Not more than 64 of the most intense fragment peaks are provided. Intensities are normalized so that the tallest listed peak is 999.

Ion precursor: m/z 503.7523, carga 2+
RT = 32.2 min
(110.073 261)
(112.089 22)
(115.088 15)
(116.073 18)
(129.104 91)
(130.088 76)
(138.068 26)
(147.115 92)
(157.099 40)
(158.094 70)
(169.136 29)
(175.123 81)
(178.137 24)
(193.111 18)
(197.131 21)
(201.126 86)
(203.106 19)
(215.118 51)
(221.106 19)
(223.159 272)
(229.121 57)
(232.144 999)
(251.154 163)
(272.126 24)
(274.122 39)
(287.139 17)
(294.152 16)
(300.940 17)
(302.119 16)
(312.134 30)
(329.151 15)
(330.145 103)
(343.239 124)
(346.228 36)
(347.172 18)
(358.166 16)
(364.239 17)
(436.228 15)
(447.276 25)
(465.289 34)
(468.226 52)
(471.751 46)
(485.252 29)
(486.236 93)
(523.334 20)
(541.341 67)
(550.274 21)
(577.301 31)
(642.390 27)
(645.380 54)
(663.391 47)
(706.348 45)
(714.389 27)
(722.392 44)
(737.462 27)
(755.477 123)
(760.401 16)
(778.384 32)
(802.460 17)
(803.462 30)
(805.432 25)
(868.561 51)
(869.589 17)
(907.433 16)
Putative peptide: VEEVNAAM[Oxidation]K
Certainty: very likely, 90%
Not ruled out: nothing close
Formula: C41H71N11O16S
Specificity: one end was not made by the enzyme
Annotation:
(110.073 261) "n/a"
(112.089 22) "n/a"
(115.088 15) "n/a"
(116.073 18) "n/a"
(129.104 91) "y1-H2O"
(130.088 76) "y1-NH3"
(138.068 26) "n/a"
(147.115 92) "y1"
(157.099 40) "n/a"
(158.094 70) "n/a"
(169.136 29) "n/a"
(175.123 81) "n/a"
(178.137 24) "n/a"
(193.111 18) "n/a"
(197.131 21) "n/a"
(201.126 86) "a2"
(203.106 19) "n/a"
(215.118 51) "n/a"
(221.106 19) "n/a"
(223.159 272) "n/a"
(229.121 57) "b2"
(232.144 999) "n/a"
(251.154 163) "n/a"
(272.126 24) "n/a"
(274.122 39) "n/a"
(287.139 17) "n/a"
(294.152 16) "y2"
(300.940 17) "n/a"
(302.119 16) "n/a"
(312.134 30) "n/a"
(329.151 15) "n/a"
(330.145 103) "n/a"
(343.239 124) "n/a"
(346.228 36) "n/a"
(347.172 18) "n/a"
(358.166 16) "b3"
(364.239 17) "n/a"
(436.228 15) "y4"
(447.276 25) "n/a"
(465.289 34) "n/a"
(468.226 52) "n/a"
(471.751 46) "precursor-CH4SO²⁺"
(485.252 29) "n/a"
(486.236 93) "n/a"
(523.334 20) "n/a"
(541.341 67) "n/a"
(550.274 21) "y5"
(577.301 31) "n/a"
(642.390 27) "n/a"
(645.380 54) "n/a"
(663.391 47) "n/a"
(706.348 45) "n/a"
(714.389 27) "y7-CH4SO"
(722.392 44) "n/a"
(737.462 27) "n/a"
(755.477 123) "n/a"
(760.401 16) "n/a"
(778.384 32) "y7"
(802.460 17) "n/a"
(803.462 30) "n/a"
(805.432 25) "n/a"
(868.561 51) "n/a"
(869.589 17) "n/a"
(907.433 16) "y8"

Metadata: The sample: material: bacterial cells; medium: meat simulation medium; time: exponential growth phase. Digestion was done with trypsin. The fragmentation method was HCD, and the measurements were made on Q Exactive HF-X.